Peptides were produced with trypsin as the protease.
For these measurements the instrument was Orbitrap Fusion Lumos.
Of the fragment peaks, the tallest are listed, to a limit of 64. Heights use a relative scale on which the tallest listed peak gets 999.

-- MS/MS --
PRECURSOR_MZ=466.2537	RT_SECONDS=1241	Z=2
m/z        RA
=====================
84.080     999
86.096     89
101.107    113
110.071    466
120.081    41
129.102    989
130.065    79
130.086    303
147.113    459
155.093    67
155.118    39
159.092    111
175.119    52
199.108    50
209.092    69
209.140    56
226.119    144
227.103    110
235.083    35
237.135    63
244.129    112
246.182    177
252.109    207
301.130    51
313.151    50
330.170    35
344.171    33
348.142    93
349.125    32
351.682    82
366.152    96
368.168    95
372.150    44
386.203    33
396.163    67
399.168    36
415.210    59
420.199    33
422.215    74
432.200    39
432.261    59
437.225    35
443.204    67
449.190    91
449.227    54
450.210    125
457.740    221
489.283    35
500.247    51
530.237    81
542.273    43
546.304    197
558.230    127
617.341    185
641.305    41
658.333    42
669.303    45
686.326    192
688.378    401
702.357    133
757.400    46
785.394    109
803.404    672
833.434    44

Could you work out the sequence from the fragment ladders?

Precursor: m/z 466.2537; charge: 2+; neutral mass: 930.493 Da.

y ions in order from the C-terminus, measured from water plus a proton (19.018):
y1 147.113: +128.095 = K
y2 246.182: +99.069 = V
y3 432.261: +186.079 = W
y4 489.283: +57.022 = G
y5 546.304: +57.021 = G
y6 617.341: +71.037 = A
y7 688.378: +71.037 = A
y8 803.404: +115.026 = D
Taking the last y ion from MH+ leaves 128.10 = K

The b series is read from the N-terminus and starts from a proton (1.007):
b2 244.129: +243.122 = a gap, perhaps D + K, or R + S
b4 386.203: +142.074 = maybe A + A
b(n) 500.247: +114.044 = maybe N, or G + G
b(n) 686.326: +186.079 = W
b(n) 785.394: +99.068 = V
What remains between the final b ion and the whole peptide (MH+, less water)? 128.10 = K

So the match is KDAAGGWVK, and its mass works out to 930.492 Da.

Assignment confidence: secure
Peak annotations: 84.080 immonium K-NH3; 101.107 a1; 129.102 y1-H2O; 130.086 y1-NH3; 147.113 y1; 159.092 immonium W; 226.119 b2-H2O; 227.103 b2-NH3; 244.129 b2; 246.182 y2; 301.130 int(GGW); 386.203 b4; 432.261 y3; 457.740 precursor-NH3++; 489.283 y4; 500.247 b6; 546.304 y5; 617.341 y6; 658.333 a7; 669.303 b7-NH3; 686.326 b7; 688.378 y7; 757.400 a8; 785.394 b8; 803.404 y8